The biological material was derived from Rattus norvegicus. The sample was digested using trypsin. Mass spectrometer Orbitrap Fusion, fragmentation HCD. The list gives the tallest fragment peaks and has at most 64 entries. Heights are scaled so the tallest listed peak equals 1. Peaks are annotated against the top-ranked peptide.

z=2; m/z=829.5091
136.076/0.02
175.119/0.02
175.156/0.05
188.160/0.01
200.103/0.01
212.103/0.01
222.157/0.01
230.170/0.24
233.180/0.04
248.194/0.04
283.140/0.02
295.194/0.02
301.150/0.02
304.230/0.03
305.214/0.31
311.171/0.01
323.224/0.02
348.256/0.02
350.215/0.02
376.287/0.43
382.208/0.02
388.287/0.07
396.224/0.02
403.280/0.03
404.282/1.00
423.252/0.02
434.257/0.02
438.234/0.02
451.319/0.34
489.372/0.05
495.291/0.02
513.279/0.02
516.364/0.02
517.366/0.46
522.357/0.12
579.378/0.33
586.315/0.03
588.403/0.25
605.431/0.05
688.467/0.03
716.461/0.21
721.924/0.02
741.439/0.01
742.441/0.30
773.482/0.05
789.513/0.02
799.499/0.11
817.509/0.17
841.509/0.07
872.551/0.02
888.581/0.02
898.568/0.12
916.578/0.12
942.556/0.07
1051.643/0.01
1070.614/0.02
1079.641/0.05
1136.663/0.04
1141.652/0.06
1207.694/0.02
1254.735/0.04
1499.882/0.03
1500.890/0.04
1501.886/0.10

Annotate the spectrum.
imm. Y 136.076
AQ internal 200.103
AQT-H2O internal 283.140
AQT internal 301.150
tag ion 305.214
a1 376.287
b1 404.282
y1 451.319
a2 489.372
b2 517.366
y2 522.357
y3 579.378
b3 588.403
a4 688.467
b4 716.461
y4 742.441
a5 789.513
b5-H2O 799.499
b5 817.509
y5 841.509
a6 888.581
b6-H2O 898.568
b6 916.578
y6 942.556
a7 1051.643
y7 1070.614
b7 1079.641
b8 1136.663
y8 1141.652
b9 1207.694
y9 1254.735

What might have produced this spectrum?
[+304.2071]-VIAQTVYGAK[+304.2071] (0.99)

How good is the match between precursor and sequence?
m/z (calc) = 829.5103; error = -1.4 ppm.

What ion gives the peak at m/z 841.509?
That's y5 at m/z 841.509, in other words the last 5 residues (VYGAK), charge 1+.

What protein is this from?
Monofunctional C1-tetrahydrofolate synthase, mitochondrial (Mthfd1l, B2GUZ3), residues 870 to 879.